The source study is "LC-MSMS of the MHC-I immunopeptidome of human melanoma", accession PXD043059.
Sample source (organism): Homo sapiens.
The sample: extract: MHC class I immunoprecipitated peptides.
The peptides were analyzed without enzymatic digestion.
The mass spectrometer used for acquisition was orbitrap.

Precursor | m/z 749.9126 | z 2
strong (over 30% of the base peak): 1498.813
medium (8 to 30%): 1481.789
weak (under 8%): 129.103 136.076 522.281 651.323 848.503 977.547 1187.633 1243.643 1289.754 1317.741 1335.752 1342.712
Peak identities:
848.503  y7+
977.547  y8+ +E
1243.643  y10+ +HE
1342.712  y11+ +V
522.281  b4+
651.323  b5+ +E
1317.741  b11+
1187.633  b10-NH3+
1289.754  a11+
1498.813  precursor+
136.076  imm(Y)
Top candidate: RVHEELRNLGLY
Posterior probability: 90%
PTMs: none | Elemental formula: C66H107N21O19 | Monoisotopic mass: 1497.8052 Da | Protein match: Neutral alpha-glucosidase AB (GANAB, Q14697)